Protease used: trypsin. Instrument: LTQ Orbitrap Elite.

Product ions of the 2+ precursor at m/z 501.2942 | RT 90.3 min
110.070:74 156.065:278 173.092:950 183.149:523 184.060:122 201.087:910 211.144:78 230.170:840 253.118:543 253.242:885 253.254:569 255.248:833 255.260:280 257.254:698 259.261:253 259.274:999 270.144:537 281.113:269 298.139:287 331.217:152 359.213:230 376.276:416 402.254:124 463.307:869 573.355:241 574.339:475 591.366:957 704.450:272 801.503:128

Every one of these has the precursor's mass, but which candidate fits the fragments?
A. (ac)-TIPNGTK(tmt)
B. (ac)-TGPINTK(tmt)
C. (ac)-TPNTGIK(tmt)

The answer is B. Number of matched b and y ions: 1 for A, 6 for B and 1 for C.

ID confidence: 99%
Peak labels: 173.09 -> a2 | 201.09 -> b2 | 230.17 -> cleaved tag | 270.14 -> a3 | 298.14 -> b3 | 376.28 -> y1 | 573.36 -> y3-H2O | 574.34 -> y3-NH3 | 591.37 -> y3 | 704.45 -> y4 | 801.50 -> y5